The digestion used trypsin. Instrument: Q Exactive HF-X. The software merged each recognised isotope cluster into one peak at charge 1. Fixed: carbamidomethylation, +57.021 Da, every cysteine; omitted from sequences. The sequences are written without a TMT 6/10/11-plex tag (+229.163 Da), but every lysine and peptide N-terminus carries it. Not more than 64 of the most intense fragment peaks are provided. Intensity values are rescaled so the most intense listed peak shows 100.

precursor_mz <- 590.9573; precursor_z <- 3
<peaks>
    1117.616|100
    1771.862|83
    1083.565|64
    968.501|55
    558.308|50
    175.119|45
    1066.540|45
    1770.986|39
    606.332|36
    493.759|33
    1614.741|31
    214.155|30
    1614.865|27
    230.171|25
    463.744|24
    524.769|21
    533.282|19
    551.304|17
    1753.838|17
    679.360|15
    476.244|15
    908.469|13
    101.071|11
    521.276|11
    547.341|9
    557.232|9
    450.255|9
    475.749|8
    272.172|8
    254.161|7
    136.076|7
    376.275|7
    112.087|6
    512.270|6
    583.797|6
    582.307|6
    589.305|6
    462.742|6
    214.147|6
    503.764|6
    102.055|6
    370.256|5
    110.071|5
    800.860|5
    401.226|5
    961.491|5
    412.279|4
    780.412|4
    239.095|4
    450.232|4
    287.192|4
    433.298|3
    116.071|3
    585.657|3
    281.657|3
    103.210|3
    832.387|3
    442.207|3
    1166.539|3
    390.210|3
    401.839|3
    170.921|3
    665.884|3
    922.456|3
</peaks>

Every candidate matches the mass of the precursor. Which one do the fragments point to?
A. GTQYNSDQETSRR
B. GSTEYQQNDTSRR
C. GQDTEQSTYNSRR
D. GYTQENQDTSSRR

(D)
The number of matched b and y ions is 3 for A, 2 for B, 2 for C and 6 for D.

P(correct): 99%
Fragment assignments: 101.071 is imm Q, 102.055 is imm E, 112.087 is imm R-NH3, 136.076 is imm Y, 175.119 is y1, 230.171 is tag ion, 287.192 is b1, 401.226 is y3-NH3, 450.255 is b2, 551.304 is b3, 589.305 is y5-NH3, 606.332 is y5, 679.360 is b4, 832.387 is y7-NH3